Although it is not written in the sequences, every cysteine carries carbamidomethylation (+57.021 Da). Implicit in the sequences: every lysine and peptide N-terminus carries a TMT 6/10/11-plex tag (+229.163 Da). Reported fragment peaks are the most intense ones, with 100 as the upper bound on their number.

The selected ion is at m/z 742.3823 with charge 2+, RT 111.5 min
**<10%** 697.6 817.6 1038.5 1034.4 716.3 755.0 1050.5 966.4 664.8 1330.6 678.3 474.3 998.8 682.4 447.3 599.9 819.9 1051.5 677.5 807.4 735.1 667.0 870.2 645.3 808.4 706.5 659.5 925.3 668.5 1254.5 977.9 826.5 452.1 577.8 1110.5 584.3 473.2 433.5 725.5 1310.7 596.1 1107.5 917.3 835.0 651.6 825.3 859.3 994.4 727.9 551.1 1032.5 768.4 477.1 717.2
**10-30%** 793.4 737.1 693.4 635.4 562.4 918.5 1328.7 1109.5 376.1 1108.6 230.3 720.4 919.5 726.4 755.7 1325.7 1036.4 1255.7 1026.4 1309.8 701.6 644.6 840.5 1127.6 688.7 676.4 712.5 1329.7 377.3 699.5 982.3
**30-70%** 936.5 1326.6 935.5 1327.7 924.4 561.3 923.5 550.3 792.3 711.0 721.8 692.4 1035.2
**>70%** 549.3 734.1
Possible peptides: unidentified

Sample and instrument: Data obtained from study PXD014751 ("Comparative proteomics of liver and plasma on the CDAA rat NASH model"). Taxonomy: Rattus norvegicus. Experimental condition: strain: Han Wistar (RjHan:WI); time: 12 weeks on diet; diet: CDAA and CSAA animals mixed in one TMT plex. Digestion: trypsin. Measured on Orbitrap Fusion Lumos (CID). The fragment scans are low resolution (about ±0.5 m/z).